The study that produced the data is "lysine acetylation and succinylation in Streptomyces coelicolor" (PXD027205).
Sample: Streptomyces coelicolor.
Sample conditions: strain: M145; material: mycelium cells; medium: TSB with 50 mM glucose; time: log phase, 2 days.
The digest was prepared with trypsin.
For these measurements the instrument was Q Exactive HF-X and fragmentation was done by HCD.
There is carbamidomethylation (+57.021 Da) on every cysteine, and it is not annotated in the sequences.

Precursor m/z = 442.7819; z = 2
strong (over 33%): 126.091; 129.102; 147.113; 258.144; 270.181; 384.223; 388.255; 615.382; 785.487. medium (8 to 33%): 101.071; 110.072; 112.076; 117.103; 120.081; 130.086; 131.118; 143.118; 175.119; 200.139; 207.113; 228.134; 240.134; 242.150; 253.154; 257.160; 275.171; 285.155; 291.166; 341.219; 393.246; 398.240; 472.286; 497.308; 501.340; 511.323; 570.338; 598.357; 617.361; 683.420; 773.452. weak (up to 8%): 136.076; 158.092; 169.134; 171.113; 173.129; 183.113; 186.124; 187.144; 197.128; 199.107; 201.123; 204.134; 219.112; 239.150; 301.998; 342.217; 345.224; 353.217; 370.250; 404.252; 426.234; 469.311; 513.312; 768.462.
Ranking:
* VK(+42.01)NILQK, probability 0.99
Monoisotopic mass: 883.5491 Da
Bond coverage: 6 of 6
Protein: ATP synthase subunit beta (atpD, P0A300)
Residues: 376-382
Order not fixed by the main ion series: none
Fragment assignments: imm(K(ac)-NH3) = 126.091, y5 = 615.382, y1-H2O = 129.102, b2 = 270.181, y6 = 785.487, y1 = 147.113, y2-NH3 = 258.144, b3 = 384.223, y3 = 388.255, int K(+42.01)NI = 398.240, y2 = 275.171, y2-H2O = 257.160, b4 = 497.308, y1-NH3 = 130.086, int NIL = 341.219, imm(Q) = 101.071, y5-NH3 = 598.357, int K(+42.01)NIL = 511.323, imm(K(ac)) = 143.118, y4 = 501.340, b2-NH3 = 253.154, y6++ = 393.246, y6-NH3 = 768.462, a4 = 469.311